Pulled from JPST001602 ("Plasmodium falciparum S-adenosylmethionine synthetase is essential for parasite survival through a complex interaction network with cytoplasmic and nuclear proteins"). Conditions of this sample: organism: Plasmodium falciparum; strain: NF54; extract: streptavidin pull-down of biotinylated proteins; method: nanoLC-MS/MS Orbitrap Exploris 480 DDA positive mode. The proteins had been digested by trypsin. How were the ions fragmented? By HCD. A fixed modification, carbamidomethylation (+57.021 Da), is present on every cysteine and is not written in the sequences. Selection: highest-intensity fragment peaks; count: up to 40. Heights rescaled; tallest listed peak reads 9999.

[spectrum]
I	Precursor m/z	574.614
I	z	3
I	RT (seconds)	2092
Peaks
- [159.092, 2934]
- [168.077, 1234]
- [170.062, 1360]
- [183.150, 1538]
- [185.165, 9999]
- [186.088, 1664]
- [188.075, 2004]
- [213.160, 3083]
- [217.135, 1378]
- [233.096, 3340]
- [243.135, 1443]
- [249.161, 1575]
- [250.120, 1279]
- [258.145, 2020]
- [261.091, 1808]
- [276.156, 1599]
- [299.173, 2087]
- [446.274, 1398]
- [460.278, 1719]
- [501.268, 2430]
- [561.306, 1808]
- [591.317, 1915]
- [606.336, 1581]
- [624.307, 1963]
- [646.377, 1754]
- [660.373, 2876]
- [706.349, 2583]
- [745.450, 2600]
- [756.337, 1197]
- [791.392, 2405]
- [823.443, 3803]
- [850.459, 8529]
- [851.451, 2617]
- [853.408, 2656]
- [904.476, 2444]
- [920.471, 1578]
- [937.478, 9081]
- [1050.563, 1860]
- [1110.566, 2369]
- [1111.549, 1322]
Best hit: MELTHGSIFDMALEK 99%
PTMs: none | Share of listed intensity explained: 23% | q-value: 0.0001 | Precursor neutral mass: 1720.820 Da | Order not fixed by the main ion series: M1-E2, L3-T4, G6-S7, A12-L13, E14-K15
Matched peaks:
ion	m/z
a2+	233.096
y2-H2O+	258.145
b2+	261.091
y2+	276.156
y4+	460.278
y5+	591.317
y11++	624.307
y6+	706.349
b7+	756.337
y7+	853.408
y10+	1110.566